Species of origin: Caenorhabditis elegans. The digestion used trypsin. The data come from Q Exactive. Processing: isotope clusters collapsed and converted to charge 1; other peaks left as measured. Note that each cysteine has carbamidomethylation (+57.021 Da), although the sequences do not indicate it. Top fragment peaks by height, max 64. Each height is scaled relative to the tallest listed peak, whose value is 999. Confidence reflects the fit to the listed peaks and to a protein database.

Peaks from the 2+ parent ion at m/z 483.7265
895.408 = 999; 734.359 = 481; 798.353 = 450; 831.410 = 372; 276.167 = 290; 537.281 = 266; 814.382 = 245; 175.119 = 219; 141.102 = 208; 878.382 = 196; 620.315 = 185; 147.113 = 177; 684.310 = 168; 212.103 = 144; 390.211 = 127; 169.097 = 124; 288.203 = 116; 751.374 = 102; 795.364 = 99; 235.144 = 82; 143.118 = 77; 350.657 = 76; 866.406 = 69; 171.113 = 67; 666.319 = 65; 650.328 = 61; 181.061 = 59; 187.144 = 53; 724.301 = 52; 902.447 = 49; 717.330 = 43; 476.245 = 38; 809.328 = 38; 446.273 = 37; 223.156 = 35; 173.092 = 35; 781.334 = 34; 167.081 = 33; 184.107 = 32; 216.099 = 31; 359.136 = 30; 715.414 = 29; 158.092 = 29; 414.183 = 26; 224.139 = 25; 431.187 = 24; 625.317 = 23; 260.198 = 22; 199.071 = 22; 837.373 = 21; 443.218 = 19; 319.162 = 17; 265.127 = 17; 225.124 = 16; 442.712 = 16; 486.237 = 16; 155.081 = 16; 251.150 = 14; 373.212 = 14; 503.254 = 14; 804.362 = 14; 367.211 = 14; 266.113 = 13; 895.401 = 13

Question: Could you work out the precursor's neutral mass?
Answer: Neutral mass: 965.438 Da; formula: (m/z − 1.00728) × 2.

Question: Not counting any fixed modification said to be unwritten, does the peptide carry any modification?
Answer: Yes, it bears oxidation on M4.

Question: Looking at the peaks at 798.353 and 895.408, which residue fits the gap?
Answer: The spacing comes out at 97.055. That corresponds to proline (P), residue mass 97.053.

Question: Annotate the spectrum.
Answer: y1 175.12, y2 276.17, y3 390.21, y4 537.28, y5 684.31, y6 798.35, y7 895.41, b2 169.10, y1-NH3 158.09, y5-CH4SO 620.32, y6-CH4SO 734.36, y6-NH3 781.33, y7-CH4SO 831.41, y7-NH3 878.38, b3-H2O 265.13, b3-NH3 266.11, a2 141.10, PN-CO internal 184.11, PN internal 212.10, NT internal 216.10, PNM[+15.9949] internal 359.14

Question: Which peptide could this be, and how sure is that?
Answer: APNM[+15.9949]FNTR
ID confidence: confident, 99%

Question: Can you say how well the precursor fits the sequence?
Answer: Theoretical m/z 483.7267; mass error -0.5 ppm.

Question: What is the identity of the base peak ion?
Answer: Identity of m/z 895.408: y7 - the last 7 residues (PNMFNTR), charge 1+.

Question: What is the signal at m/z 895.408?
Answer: mz=895.408; ion=y7; description=the last 7 residues (PNMFNTR), charge 1+